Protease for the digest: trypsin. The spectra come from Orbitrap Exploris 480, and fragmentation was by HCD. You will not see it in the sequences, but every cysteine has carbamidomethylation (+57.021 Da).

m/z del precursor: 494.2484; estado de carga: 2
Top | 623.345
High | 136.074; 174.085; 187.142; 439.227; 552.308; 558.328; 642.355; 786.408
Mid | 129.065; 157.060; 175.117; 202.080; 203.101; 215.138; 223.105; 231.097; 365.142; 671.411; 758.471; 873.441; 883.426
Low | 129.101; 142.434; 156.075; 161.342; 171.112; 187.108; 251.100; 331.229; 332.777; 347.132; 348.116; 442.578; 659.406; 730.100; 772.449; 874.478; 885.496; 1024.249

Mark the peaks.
{"y1": 175.117, "y3": 439.227, "y4": 552.308, "y5": 623.345, "y6": 786.408, "y7": 873.441, "b2": 202.080, "b3": 365.142, "b3-H2O": 347.132, "b3-NH3": 348.116, "a2": 174.085, "int(IT-CO)": 187.142, "int(IT)": 215.138, "int(SY-CO)": 223.105, "int(SY)": 251.100, "imm Y": 136.074}

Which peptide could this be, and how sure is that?
1) NSYAITYR - 0.99

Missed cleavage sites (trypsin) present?
Missed cleavages: none.

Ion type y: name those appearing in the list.
y1, y3, y4, y5, y6 and y7.

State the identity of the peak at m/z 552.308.
The ion y4 gives the peak at m/z 552.308; it corresponds to the last 4 residues (ITYR), charge 1+.